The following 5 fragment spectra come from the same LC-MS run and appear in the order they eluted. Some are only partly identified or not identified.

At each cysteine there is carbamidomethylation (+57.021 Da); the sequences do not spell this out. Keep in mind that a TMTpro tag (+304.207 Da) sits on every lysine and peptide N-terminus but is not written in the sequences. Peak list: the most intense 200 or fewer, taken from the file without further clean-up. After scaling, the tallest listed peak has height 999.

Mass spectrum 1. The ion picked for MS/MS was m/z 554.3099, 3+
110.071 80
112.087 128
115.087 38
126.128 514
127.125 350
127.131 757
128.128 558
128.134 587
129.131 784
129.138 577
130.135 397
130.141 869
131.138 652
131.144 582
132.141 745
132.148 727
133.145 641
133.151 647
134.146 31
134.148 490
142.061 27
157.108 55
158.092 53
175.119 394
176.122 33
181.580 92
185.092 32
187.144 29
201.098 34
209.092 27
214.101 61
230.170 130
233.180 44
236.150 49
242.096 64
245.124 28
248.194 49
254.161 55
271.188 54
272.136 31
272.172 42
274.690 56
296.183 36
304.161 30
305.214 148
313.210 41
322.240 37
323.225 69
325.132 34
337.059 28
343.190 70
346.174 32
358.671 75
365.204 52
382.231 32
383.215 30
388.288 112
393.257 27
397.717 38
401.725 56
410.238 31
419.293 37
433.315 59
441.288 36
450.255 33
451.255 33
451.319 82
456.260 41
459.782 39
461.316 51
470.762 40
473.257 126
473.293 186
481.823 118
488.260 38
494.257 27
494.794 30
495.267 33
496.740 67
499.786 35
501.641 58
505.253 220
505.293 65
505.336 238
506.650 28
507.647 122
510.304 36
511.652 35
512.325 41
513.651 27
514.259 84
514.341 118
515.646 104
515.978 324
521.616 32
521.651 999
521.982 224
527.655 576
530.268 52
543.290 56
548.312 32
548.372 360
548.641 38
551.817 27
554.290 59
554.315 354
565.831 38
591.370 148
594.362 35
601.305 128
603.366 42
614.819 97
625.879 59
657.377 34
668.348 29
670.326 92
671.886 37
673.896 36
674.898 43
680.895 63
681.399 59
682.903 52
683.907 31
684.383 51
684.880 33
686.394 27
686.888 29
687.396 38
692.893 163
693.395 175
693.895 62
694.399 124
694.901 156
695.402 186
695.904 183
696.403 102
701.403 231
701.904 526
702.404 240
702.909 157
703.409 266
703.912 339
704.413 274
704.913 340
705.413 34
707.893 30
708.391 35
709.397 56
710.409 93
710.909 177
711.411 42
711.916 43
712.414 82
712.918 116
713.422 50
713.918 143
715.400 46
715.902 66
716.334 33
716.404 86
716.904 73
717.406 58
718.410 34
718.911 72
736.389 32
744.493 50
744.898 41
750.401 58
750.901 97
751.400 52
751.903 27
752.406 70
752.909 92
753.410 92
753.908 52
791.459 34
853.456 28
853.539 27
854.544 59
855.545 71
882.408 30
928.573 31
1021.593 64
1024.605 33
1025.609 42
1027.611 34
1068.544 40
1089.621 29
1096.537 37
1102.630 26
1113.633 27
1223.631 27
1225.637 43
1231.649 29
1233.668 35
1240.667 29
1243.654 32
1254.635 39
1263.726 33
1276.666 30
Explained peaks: no ion series assigned
Peptide candidates: unassigned

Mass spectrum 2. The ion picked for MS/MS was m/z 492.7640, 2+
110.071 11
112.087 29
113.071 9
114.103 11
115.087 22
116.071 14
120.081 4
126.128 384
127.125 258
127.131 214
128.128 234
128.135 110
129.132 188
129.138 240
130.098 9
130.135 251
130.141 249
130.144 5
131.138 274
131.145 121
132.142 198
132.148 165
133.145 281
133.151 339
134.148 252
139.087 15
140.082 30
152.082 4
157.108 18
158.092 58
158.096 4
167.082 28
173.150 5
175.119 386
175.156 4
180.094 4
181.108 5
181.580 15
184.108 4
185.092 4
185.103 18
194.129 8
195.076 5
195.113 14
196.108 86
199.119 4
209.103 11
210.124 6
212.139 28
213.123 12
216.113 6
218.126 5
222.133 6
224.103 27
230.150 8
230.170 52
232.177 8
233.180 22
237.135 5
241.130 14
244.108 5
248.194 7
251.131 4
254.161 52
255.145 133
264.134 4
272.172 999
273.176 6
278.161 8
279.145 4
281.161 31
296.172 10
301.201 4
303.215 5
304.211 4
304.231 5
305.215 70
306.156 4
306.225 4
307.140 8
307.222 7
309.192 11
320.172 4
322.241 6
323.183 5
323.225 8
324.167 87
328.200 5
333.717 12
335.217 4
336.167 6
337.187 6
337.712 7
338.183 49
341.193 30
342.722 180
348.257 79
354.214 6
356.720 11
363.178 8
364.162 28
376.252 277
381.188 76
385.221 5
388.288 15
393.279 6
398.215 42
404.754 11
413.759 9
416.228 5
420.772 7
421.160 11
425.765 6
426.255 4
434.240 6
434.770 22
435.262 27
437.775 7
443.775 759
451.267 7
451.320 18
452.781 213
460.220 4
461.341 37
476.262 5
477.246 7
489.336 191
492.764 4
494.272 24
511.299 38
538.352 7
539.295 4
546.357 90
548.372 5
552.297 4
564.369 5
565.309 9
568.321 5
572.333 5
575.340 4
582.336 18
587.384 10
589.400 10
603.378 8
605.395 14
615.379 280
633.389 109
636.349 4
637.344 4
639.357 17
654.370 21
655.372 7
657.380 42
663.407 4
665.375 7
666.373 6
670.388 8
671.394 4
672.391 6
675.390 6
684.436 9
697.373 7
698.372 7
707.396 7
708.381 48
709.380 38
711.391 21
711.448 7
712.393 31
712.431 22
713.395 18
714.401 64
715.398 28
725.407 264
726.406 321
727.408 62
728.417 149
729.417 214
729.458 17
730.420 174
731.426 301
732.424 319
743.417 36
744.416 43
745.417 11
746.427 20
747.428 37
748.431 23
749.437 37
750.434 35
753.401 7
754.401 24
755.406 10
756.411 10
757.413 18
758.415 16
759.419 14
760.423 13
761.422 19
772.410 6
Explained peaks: no ion series assigned
Peptide candidates: unknown

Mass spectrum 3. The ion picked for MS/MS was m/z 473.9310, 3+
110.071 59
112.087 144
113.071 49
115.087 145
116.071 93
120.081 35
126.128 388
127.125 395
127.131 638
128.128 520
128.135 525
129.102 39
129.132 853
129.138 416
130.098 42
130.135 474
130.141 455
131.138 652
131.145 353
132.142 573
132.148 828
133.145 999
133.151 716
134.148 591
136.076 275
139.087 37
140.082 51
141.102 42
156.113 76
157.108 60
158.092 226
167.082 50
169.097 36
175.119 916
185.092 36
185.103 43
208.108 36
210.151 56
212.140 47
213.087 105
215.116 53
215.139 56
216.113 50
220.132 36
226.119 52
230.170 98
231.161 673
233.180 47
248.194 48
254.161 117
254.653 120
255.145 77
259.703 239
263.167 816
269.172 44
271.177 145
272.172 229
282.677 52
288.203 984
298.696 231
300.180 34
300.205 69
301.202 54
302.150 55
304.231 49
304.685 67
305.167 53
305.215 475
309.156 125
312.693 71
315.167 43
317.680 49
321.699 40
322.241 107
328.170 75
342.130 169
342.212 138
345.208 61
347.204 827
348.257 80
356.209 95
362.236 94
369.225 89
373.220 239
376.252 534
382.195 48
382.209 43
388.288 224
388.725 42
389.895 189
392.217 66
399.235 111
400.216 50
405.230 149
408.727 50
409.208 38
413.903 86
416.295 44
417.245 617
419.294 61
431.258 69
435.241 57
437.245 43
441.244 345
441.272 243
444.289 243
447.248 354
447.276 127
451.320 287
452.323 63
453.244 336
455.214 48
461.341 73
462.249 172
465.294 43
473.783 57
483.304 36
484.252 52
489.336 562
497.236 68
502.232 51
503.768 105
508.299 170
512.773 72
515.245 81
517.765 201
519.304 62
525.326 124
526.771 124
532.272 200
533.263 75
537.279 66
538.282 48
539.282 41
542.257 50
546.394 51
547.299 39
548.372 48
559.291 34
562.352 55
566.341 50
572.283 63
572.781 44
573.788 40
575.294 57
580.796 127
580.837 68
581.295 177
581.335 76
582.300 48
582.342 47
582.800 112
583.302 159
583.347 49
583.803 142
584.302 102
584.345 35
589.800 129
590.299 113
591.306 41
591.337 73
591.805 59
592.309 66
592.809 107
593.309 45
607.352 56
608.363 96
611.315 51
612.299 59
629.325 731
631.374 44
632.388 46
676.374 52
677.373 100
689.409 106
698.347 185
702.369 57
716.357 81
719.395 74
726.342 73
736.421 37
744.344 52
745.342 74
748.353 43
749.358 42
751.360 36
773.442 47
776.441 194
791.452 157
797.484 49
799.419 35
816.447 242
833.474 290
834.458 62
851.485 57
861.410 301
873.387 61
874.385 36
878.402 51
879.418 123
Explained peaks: no ion series assigned
Peptide candidates: no peptide assigned

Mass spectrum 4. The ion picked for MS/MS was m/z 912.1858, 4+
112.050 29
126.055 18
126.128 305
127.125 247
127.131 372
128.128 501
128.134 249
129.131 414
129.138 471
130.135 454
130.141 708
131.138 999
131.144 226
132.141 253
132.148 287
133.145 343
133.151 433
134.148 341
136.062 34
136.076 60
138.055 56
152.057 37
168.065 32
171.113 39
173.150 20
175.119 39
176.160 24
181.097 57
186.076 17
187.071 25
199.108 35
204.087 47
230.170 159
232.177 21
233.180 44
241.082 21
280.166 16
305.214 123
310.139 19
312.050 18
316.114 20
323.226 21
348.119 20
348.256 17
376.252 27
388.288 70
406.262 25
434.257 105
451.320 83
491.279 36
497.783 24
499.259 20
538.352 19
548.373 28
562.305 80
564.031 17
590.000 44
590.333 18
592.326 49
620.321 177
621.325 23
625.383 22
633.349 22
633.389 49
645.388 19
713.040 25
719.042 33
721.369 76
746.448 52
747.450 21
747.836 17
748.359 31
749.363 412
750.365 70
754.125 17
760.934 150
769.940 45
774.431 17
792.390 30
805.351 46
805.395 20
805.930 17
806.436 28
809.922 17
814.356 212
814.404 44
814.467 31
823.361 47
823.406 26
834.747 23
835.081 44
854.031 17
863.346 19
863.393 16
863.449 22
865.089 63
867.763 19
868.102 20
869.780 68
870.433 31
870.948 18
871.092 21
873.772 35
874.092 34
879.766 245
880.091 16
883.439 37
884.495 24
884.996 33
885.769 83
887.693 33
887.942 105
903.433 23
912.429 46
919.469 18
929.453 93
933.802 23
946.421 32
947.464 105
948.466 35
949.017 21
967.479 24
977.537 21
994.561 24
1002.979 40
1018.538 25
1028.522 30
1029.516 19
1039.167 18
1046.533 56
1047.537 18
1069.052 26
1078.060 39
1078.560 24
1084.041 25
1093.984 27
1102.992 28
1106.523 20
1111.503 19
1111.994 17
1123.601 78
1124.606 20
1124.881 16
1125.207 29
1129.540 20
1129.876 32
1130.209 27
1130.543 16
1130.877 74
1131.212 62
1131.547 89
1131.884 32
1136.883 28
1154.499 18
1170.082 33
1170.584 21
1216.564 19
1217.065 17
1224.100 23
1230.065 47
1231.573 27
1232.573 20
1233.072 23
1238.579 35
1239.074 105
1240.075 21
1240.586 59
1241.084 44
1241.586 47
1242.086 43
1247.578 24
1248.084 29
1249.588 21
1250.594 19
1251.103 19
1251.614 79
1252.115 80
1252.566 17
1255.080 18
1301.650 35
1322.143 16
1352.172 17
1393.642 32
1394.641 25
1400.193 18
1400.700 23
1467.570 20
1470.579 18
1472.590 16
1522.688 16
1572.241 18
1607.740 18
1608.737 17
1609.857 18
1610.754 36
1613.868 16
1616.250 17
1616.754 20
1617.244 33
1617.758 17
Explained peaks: no ion series assigned
Peptide candidates: unknown

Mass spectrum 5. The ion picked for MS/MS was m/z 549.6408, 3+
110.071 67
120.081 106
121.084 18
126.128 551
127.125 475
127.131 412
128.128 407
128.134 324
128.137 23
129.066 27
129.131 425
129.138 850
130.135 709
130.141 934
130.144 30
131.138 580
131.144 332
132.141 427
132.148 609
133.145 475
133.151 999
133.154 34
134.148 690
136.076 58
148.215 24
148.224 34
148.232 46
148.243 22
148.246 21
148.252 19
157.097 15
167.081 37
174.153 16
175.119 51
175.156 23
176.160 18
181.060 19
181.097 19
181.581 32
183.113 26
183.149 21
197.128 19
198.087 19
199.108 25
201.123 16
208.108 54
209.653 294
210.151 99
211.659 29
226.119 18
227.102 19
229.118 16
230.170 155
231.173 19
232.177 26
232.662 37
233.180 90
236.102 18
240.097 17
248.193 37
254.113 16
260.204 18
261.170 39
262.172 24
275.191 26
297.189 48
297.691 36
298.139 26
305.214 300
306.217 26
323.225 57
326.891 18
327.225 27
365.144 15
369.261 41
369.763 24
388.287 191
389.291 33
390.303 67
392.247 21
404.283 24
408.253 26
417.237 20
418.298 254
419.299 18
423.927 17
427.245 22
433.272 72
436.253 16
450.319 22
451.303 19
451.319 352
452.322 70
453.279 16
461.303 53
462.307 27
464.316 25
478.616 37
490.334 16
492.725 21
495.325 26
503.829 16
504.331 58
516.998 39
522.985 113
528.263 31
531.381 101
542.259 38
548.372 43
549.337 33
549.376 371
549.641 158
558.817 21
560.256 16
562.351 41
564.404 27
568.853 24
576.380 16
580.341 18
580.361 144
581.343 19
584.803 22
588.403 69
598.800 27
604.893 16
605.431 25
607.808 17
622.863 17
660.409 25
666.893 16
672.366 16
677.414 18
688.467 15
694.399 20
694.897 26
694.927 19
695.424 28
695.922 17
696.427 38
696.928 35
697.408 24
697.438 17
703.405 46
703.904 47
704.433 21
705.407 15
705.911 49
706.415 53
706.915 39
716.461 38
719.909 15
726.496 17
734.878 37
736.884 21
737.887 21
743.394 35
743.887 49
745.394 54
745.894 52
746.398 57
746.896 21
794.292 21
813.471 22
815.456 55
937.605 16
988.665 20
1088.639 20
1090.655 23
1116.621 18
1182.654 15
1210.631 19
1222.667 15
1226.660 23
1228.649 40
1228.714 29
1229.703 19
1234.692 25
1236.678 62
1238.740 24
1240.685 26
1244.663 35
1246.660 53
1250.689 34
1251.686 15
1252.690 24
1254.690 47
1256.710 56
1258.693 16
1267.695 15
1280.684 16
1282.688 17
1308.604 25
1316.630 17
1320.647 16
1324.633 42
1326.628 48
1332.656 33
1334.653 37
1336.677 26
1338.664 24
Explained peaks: 451.32: y1+, 580.36: y2+, 677.41: y3+, 418.30: b1+, 531.38: b2+, 588.40: b3+, 716.46: b4+, 562.35: y2-H2O+, 417.24: y5-H3PO4++, 390.30: a1+, 688.47: a4+, 549.64: precursor+++, 305.21: whole tag, 126.13: tag reporter, 127.13: tag reporter, 127.13: tag reporter, 128.13: tag reporter, 128.13: tag reporter, 128.14: tag reporter, 129.13: tag reporter, 129.14: tag reporter, 130.14: tag reporter, 130.14: tag reporter, 130.14: tag reporter, 131.14: tag reporter, 131.14: tag reporter, 132.14: tag reporter, 132.15: tag reporter, 133.15: tag reporter, 133.15: tag reporter, 133.15: tag reporter, 134.15: tag reporter, 306.22: whole tag isotope, 419.30: b1+ isotope, 452.32: y1+ isotope
Peptide candidates: {"ILGQSS[Phospho]PEK": 0.45, "ILGQS[Phospho]SPEK": 0.10}

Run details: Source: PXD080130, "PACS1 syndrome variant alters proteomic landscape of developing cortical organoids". The sample was obtained from Homo sapiens. Conditions of this sample: material: cortical organoids. Peptides were generated by digestion with trypsin. Spectra from Orbitrap Fusion Lumos, fragmentation method HCD.